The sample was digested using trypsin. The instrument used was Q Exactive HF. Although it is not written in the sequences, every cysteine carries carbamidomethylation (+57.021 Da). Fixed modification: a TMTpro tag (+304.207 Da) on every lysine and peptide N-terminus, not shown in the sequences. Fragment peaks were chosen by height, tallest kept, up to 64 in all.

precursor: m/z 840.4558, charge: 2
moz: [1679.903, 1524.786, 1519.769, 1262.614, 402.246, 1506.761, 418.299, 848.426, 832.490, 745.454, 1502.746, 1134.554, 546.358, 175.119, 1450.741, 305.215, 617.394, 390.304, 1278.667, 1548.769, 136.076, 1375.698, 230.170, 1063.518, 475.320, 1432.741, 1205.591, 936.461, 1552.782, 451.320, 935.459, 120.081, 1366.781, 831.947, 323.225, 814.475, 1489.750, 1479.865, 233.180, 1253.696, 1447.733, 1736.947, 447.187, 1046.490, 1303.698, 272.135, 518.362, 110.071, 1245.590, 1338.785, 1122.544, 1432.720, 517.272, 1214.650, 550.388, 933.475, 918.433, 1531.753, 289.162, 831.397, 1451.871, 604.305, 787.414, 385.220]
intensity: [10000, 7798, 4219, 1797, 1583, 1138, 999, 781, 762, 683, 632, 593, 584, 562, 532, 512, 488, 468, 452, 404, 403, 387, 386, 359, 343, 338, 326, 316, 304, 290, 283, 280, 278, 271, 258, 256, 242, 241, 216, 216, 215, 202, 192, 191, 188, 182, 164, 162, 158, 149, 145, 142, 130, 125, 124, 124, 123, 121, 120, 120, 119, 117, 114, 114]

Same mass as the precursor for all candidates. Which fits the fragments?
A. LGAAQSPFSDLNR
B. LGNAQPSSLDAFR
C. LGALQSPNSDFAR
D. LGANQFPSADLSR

(A)

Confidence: 99%
Annotated peaks:
- 175.12: y1
- 289.16: y2
- 402.25: y3
- 517.27: y4
- 604.31: y5
- 848.43: y7
- 935.46: y8
- 1063.52: y9
- 1134.55: y10
- 1205.59: y11
- 1262.61: y12
- 418.30: b1
- 475.32: b2
- 546.36: b3
- 617.39: b4
- 745.45: b5
- 832.49: b6
- 1278.67: b10
- 272.14: y2-NH3
- 385.22: y3-NH3
- 831.40: y7-NH3
- 918.43: y8-NH3
- 1046.49: y9-NH3
- 1245.59: y12-NH3
- 814.48: b6-H2O
- 390.30: a1
- 518.36: a3
- 831.95: precursor-NH3 2+
- 1679.90: precursor
- 447.19: PFSD internal
- 120.08: immonium F
- 305.22: tag ion
- 936.46: y8 isotope